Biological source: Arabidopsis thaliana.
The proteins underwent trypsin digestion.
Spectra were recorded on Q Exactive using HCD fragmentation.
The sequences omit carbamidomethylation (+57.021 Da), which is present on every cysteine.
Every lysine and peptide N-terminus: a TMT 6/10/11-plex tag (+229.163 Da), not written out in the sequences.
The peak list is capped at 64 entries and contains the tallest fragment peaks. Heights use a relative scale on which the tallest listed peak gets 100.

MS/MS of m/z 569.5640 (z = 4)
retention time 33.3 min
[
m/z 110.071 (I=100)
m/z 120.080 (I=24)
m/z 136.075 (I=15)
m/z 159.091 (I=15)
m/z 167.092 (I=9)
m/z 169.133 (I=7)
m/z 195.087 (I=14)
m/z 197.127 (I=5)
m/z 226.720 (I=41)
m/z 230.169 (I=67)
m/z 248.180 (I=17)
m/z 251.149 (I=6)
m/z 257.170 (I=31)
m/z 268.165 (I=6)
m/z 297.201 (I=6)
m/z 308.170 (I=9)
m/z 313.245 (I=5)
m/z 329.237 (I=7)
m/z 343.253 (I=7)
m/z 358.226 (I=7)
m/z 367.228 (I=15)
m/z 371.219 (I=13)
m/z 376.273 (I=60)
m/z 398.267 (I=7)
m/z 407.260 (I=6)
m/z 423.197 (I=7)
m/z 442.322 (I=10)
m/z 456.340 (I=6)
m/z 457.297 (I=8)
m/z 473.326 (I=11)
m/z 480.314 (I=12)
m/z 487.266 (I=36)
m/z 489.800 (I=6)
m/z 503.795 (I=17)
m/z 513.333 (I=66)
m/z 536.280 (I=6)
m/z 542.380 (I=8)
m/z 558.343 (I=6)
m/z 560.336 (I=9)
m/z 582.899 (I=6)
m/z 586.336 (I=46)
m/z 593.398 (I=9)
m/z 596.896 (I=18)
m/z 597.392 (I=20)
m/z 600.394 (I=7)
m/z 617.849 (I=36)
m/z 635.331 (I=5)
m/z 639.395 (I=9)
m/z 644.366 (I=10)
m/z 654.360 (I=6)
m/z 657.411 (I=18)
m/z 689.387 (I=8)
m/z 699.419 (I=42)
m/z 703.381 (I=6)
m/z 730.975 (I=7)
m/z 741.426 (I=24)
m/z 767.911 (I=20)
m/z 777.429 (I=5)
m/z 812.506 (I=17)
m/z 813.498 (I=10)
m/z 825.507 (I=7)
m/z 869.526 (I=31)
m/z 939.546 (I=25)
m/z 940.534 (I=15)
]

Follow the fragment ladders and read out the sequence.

A neutral mass of 2274.227 Da follows from the precursor at m/z 569.5640 with charge 4+.

y series, C-terminal end first, starting from the mass of water plus a proton (19.018):
y1 376.273: +357.255 = K(+229.16)
y2 513.333: +137.060 = H
y3 644.366: +131.033 = M
y4 741.426: +97.060 = P
Mass difference, last y ion to MH+: 1533.81 = a gap that this step does not resolve

b series from the N-terminal end, starting value H+ (1.007):
b1 358.226: +357.219 = Q with the terminal +229.16
b2 487.266: +129.040 = E
b3 586.336: +99.070 = V
b4 699.419: +113.083 = L/I
b5 812.506: +113.087 = L/I
b6 869.526: +57.020 = G

Joining the ladders at b 869.526 and y 741.426: 665.29 = a gap that this step does not resolve

The steps fix QEVLLG<gap 665.29>PMHK, where a mass stands for residues that they leave open. Read L as L or I.

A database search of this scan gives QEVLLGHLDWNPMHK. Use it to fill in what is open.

665.29 = HLDWN (calculated 665.292)
Whole peptide: calculated 2274.235 Da, measured 2274.227.

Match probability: 99%
Fragment matches: H immonium (110.07); W immonium (159.09); internal GH-CO (167.09); internal GH (195.09); tag ion (230.17); internal HL (251.15); y2²⁺ (257.17); internal LGH (308.17); b1 (358.23); y4²⁺ (371.22); y1 (376.27); internal GHLD (423.20); b2 (487.27); b7²⁺ (503.80); y2 (513.33); a3 (558.34); b8²⁺ (560.34); b3 (586.34); b9²⁺ (617.85); y8²⁺ (635.33); y3 (644.37); b4 (699.42); y4 (741.43); b11²⁺ (767.91); b5 (812.51); b5+i (813.50); b6 (869.53)